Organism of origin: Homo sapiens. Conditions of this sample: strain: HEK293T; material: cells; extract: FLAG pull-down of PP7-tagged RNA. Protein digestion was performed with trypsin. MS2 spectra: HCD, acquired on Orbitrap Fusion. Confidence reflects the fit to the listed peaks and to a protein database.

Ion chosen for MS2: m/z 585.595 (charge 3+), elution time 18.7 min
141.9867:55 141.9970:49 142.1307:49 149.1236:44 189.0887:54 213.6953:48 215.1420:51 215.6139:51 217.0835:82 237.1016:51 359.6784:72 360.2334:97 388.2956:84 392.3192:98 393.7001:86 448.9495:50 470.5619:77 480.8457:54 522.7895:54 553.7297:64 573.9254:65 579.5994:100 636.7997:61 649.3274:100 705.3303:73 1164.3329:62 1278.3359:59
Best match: SEEHNDKEHSSDKGR [0.90]
Modified residues: none; Molecular formula: C68H107N25O30; Matched intensity: 40%; Cleavages seen: 6 of 14; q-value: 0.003; Taxon: Homo sapiens; Precursor neutral mass: 1753.763 Da; Order taken from the database: S1-E2, N5-E8, S10-D12, K13-R15
Annotation:
  189.0887 a2
  217.0835 b2
  360.2334 y3
  393.7001 y7(2+)
  553.7297 b9(2+)
  579.5994 precursor-H2O(3+)
  636.7997 y11(2+)
  649.3274 y6
  705.3303 y12(2+)